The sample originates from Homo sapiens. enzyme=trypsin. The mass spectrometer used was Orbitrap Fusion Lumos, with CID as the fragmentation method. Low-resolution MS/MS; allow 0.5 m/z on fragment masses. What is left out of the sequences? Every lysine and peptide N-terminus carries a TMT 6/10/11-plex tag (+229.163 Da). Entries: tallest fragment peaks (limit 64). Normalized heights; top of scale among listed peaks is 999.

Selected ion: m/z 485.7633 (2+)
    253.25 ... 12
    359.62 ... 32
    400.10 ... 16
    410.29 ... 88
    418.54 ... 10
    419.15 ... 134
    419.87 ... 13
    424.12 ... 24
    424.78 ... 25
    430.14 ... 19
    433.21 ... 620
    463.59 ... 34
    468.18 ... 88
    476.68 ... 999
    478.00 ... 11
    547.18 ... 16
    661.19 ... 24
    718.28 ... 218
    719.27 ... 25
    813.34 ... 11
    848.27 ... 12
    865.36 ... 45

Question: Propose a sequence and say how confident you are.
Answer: GIFNGFS
Conf.: 99%

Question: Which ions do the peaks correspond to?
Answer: 424.12: y_4, 476.68: prec-H2O++, 661.19: b_4, 718.28: b_5, 719.27: b_5 13C, 865.36: b_6

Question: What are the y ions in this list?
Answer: y4.